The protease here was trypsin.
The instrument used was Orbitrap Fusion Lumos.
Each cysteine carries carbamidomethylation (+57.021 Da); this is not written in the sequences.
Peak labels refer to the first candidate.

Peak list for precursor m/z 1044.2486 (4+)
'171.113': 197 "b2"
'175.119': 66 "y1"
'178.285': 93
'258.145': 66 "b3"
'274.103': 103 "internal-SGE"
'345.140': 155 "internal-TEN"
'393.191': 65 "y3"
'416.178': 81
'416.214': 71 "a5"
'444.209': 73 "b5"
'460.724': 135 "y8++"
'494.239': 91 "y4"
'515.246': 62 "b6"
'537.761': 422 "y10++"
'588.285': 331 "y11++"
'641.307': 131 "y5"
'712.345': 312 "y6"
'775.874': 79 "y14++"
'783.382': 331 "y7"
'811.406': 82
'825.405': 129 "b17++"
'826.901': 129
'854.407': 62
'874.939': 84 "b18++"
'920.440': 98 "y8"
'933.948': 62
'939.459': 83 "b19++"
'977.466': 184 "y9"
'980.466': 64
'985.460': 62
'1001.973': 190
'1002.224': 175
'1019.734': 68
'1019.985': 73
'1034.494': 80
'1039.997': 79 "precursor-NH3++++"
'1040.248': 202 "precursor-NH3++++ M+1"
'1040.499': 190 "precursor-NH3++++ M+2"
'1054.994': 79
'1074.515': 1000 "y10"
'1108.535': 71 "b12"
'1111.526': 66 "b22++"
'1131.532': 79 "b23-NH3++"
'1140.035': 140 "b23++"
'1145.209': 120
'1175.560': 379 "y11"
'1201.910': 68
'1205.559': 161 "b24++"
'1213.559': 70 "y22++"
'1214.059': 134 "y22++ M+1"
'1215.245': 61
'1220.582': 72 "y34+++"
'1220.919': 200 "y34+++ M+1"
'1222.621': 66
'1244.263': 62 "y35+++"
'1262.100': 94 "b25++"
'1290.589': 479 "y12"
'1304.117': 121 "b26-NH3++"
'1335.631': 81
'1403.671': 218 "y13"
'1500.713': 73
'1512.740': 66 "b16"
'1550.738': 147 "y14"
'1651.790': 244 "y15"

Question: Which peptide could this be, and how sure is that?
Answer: VASGEAGGITQHIGAYHVETENGMITFLDTPGHAAFTSMR 99%

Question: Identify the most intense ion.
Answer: Ion: y10. m/z: 1074.515. Corresponds to the last 10 residues (PGHAAFTSMR), charge 1+.